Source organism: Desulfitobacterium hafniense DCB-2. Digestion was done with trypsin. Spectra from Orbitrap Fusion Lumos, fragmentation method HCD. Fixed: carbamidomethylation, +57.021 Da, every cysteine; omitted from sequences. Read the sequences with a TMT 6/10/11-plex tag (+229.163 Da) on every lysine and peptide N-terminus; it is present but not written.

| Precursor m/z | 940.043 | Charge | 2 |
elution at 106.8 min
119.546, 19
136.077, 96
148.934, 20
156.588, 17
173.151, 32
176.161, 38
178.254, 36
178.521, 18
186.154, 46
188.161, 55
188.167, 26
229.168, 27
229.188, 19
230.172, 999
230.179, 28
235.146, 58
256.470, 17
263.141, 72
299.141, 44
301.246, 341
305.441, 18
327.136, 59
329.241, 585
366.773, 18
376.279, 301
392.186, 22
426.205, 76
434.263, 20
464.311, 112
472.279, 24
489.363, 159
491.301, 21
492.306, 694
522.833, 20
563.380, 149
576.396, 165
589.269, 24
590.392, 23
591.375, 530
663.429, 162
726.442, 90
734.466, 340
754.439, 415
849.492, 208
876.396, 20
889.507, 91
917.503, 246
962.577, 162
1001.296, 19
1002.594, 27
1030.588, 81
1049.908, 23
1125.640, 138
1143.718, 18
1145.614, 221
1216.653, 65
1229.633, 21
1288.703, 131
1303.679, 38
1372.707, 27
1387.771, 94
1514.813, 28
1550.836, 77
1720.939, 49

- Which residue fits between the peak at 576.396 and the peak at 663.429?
  Observed difference: 87.033. Matching residue: serine (S). Residue mass: 87.032.

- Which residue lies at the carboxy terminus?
  Lysine, i.e. K.

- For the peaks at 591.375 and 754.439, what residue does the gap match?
  The gap comes to 163.064. The residue that fits is tyrosine (Y), residue mass 163.063.

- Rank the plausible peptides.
  1. VYVYYIDASSLK - 0.99

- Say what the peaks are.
  136.08 (immonium Y), 230.17 (cleaved tag), 235.15 (internal YV-28), 263.14 (internal YV), 299.14 (internal YY-28), 301.25 (a1), 327.14 (internal YY), 329.24 (b1), 376.28 (y1), 392.19 (internal YID), 426.21 (internal YVY), 464.31 (a2), 489.36 (y2), 492.31 (b2), 563.38 (a3), 576.40 (y3), 589.27 (internal YVYY), 591.38 (b3), 663.43 (y4), 726.44 (a4), 734.47 (y5), 754.44 (b4), 849.49 (y6), 889.51 (a5), 917.50 (b5), 962.58 (y7), 1002.59 (a6), 1030.59 (b6), 1125.64 (y8), 1145.61 (b7), 1216.65 (b8), 1288.70 (y9), 1303.68 (b9), 1372.71 (b10-18), 1387.77 (y10), 1550.84 (y11)